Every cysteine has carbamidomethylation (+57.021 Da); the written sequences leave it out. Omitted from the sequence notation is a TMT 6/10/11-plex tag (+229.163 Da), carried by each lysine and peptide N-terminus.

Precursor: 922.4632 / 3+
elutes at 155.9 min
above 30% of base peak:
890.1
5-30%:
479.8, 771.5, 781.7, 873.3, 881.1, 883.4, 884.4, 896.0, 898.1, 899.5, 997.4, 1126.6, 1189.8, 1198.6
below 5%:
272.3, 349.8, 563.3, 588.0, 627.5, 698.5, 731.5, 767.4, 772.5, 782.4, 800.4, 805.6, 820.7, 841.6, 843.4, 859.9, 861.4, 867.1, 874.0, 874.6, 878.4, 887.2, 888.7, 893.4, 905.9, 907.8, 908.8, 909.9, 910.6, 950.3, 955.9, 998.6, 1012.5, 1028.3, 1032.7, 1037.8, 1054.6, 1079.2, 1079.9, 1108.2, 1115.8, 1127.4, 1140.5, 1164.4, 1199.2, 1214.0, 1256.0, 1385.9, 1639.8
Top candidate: ASPAAAEEAVPEWASCLKS[Phospho]PR
Estimated confidence: 85%
Runners-up: ASPAAAEEAVPEWAS[Phospho]CLKSPR (prob. 10%)
Modified residues: phosphorylation on S19; Molecular formula: C112[13C]8H192N29[15N]2O39PS; Bond coverage: 5 of 20; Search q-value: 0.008; Order not fixed by the main ion series: A1-S2, P3-A5, A6-V10, P11-A14, S15-S19, P20-R21
Peak annotations under the best match:
272.3: y2
627.5: b5
771.5: y11-H3PO4++
805.6: b14++
890.1: prec-H3PO4+++
1126.6: b10
1127.4: b10 M+1
1189.8: y19++
1198.6: b19-H3PO4++
1639.8: y11

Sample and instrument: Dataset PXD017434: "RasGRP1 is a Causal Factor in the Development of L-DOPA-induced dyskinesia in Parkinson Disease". The biological source of the sample is Mus musculus. The sample: material: striatum; treatment: L-DOPA; extract: phosphopeptide enrichment (Fe-NTA). Digestion protease: trypsin. Fragmentation by CID; spectra measured on Orbitrap Fusion. Fragment tolerance: 0.5 m/z.